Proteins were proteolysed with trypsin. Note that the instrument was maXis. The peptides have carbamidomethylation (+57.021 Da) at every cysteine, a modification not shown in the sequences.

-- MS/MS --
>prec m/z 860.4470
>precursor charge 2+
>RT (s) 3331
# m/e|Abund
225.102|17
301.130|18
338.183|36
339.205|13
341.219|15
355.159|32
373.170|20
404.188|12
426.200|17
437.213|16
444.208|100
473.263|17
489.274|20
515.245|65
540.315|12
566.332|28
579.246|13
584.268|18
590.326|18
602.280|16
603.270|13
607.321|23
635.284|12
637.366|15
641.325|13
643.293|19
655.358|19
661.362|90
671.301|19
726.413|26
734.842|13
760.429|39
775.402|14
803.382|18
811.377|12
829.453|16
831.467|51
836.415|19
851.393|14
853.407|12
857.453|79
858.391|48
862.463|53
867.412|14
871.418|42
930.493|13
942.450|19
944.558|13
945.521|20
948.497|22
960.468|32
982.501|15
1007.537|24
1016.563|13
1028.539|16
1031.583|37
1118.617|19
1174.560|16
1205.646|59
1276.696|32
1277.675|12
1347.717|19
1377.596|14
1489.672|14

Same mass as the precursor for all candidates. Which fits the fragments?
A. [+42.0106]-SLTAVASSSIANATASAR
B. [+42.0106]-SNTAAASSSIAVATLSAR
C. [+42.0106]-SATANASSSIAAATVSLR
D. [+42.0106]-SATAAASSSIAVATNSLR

D, i.e. [+42.0106]-SATAAASSSIAVATNSLR.

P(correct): 0.99
Annotation:
ion	m/z
b4-H2O	355.159
b4	373.170
b5-H2O	426.200
b5	444.208
y4	489.274
b6	515.245
b7-H2O	584.268
y5	590.326
b7	602.280
y6	661.362
b8-H2O	671.301
y7	760.429
y8	831.467
b10-H2O	871.418
b11-H2O	942.450
y9	944.558
b11	960.468
y10	1031.583
y11	1118.617
y12	1205.646
y13	1276.696
y14	1347.717